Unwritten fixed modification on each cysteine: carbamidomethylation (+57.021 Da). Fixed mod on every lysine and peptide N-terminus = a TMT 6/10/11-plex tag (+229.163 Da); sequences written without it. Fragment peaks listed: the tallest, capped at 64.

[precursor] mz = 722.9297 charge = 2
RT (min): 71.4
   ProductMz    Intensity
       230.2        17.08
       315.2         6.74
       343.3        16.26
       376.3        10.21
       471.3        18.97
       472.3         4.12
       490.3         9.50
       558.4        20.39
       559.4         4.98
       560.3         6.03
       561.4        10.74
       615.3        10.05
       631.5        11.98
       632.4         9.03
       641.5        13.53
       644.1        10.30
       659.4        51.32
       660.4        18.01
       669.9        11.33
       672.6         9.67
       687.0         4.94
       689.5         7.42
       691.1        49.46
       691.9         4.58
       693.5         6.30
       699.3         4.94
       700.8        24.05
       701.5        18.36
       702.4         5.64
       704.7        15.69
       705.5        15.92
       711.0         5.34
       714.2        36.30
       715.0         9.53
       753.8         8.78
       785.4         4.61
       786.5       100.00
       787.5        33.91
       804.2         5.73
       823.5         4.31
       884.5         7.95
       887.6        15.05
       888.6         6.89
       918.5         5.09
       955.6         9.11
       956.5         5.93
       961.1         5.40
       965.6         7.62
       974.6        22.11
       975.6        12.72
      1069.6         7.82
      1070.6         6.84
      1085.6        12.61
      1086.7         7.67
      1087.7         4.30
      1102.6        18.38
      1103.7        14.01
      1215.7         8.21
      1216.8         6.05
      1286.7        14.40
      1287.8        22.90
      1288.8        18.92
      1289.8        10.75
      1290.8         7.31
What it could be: {"LQSTPGAANK": "99%"}
Modified residues: only the fixed ones
Backbone bonds with an ion: 9 of 9
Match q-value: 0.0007
Measured neutral mass: 1443.845 Da
Residues whose order the peaks leave open: none
Assignments: 376.3 (y1), 490.3 (y2), 561.4 (y3), 632.4 (y4), 689.5 (y5), 786.5 (y6), 887.6 (y7), 974.6 (y8), 1102.6 (y9), 343.3 (b1), 471.3 (b2), 558.4 (b3), 659.4 (b4), 884.5 (b7), 955.6 (b8), 1069.6 (b9), 615.3 (y4-17), 1085.6 (y9-17), 641.5 (b4-18), 315.2 (a1), 631.5 (a4), 785.4 (a6), 714.2 (precursor-18^2+), 559.4 (b3 iso1), 660.4 (b4 iso1), 787.5 (y6 iso1), 888.6 (y7 iso1), 975.6 (y8 iso1), 1086.7 (y9-17 iso1), 1103.7 (y9 iso1)

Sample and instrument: The material is from Homo sapiens. The peptides come from proteins digested with trypsin. Acquired on Orbitrap Fusion with CID. The fragment scans are low resolution (about ±0.5 m/z).